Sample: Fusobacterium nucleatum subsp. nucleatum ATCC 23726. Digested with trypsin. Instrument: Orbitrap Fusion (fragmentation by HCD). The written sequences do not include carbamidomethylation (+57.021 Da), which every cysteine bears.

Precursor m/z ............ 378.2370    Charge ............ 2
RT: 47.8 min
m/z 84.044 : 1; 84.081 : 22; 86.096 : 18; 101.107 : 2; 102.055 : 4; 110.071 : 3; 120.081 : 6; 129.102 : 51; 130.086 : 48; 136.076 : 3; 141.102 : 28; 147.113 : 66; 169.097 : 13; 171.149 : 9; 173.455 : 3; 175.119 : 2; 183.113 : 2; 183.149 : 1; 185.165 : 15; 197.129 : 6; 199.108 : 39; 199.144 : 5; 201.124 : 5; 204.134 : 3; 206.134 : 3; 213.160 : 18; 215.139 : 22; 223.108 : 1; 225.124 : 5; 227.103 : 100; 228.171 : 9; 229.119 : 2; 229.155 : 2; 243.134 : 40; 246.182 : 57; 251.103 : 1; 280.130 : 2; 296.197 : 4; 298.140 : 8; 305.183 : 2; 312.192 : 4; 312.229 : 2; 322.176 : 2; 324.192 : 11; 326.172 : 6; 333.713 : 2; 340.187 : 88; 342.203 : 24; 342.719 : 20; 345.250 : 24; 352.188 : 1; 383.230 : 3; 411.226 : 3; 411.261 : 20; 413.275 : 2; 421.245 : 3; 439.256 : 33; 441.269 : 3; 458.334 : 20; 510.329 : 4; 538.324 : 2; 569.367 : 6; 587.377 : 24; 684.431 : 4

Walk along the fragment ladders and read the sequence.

The 2+ precursor ion, m/z 378.2370, has neutral mass 754.459 Da.

The y series is read from the C-terminus and starts from water plus a proton (19.018):
y1 147.113: +128.095 = K
y2 246.182: +99.069 = V
y3 345.250: +99.068 = V
y4 458.334: +113.084 = L/I
y5 587.377: +129.043 = E
y6 684.431: +97.054 = P
Last y ion to MH+: 71.04 = A

Take a proton (1.007) as the start and read the b series from the N-terminus:
b2 169.097: +168.090 = a gap that may be A + P (this step gives no order)
b3 298.140: +129.043 = E
b4 411.226: +113.086 = L/I
From the last b ion up to MH+ less water: 326.23 = a gap, left open

The sequence assigned to this spectrum is APEIVVK, and its computed mass is 754.459 Da. Telling L from I takes more than these masses.

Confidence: very high
Annotation: 84.044 imm. E-H2O, 84.081 imm. K-NH3, 86.096 imm. L/I, 101.107 imm. K, 102.055 imm. E, 129.102 y1-H2O, 130.086 y1-NH3, 141.102 a2, 147.113 y1, 169.097 b2, 228.171 y2-H2O, 229.155 y2-NH3, 246.182 y2, 280.130 b3-H2O, 298.140 b3, 312.229 int IVV, 322.176 int PEI-H2O, 324.192 int EIV-H2O, 333.713 y6-H2O^2, 340.187 int PEI, 342.203 int EIV, 342.719 y6^2, 345.250 y3, 383.230 a4, 411.226 b4, 439.256 int PEIV, 441.269 int EIVV, 458.334 y4, 538.324 int PEIVV, 569.367 y5-H2O, 587.377 y5, 684.431 y6